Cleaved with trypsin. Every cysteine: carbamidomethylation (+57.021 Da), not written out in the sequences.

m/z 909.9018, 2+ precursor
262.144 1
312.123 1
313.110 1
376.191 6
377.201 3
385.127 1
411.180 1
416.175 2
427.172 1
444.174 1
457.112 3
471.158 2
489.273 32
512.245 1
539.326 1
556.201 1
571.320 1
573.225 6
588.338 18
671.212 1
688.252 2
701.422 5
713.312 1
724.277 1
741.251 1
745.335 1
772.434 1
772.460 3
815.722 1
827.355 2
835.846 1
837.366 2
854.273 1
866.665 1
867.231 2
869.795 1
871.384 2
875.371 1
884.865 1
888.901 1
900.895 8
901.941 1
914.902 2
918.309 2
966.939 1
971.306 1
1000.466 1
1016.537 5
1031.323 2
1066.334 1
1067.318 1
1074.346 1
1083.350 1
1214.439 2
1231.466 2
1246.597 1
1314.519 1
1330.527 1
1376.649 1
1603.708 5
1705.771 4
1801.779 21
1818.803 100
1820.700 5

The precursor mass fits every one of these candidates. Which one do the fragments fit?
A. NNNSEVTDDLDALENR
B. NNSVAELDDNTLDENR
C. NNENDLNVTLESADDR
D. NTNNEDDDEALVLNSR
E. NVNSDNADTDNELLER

Answer: D

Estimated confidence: confident
Marked peaks: 1818.803 -> precursor; 489.273 -> y(4); 588.338 -> y(5); 900.895 -> precursor-18(2+); 376.191 -> y(3); 573.225 -> b(5); 701.422 -> y(6); 1016.537 -> y(9); 1603.708 -> y(14); 772.460 -> y(7); 1231.466 -> b(11); 918.309 -> b(8); 688.252 -> b(6); 1214.439 -> b(11)-17; 1246.597 -> y(11); 745.335 -> y(13)(2+); 313.110 -> b(3)-17; 671.212 -> b(6)-17; 571.320 -> y(5)-17; 444.174 -> b(4); 1330.527 -> b(12); 312.123 -> b(3)-18; 556.201 -> b(5)-17